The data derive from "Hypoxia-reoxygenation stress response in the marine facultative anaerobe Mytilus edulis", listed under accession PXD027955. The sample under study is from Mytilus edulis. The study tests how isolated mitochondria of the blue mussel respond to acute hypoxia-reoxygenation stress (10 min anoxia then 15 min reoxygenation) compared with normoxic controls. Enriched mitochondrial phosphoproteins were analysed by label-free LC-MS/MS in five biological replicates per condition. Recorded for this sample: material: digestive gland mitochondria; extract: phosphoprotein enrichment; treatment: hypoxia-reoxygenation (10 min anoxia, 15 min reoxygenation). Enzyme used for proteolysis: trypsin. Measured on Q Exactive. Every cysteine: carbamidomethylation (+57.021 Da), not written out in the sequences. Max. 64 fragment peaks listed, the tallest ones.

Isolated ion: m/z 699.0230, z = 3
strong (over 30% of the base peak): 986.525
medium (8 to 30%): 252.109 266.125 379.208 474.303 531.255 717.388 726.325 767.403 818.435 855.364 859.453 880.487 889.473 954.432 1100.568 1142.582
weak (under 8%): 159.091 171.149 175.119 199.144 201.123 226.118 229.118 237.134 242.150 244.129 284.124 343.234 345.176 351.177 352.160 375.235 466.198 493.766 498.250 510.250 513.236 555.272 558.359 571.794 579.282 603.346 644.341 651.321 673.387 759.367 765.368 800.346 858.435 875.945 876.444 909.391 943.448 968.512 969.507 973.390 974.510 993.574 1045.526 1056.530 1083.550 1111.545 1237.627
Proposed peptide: TDKWIDVHNPATNEVVTR (very strong, 99%)
Chemical formula: C91H143N27O30 | Calculated mass: 2094.0494 Da | Bond coverage: 14 of 17 | Taxon: Mytilus edulis | Observed mass: 2094.047 Da
Fragment assignments:
imm. W 159.09
int VV-CO 171.15
y1 175.12
int VV 199.14
int VT 201.12
int ID 229.12
int VH 237.13
int DK 244.13
int HN 252.11
b3 345.18
int VHN 351.18
int DVH 352.16
y3 375.24
y4 474.30
y9(2+) 493.77
b8(2+) 498.25
b4 531.26
b9(2+) 555.27
y5 603.35
b5 644.34
y6 717.39
b6 759.37
y7 818.44
b7 858.44
y15(2+) 875.95
y15(2+) iso1 876.44
y8 889.47
y9-H2O 968.51
y9-NH3 969.51
y9 986.53
y10-NH3 1083.55
y10 1100.57
y11 1237.63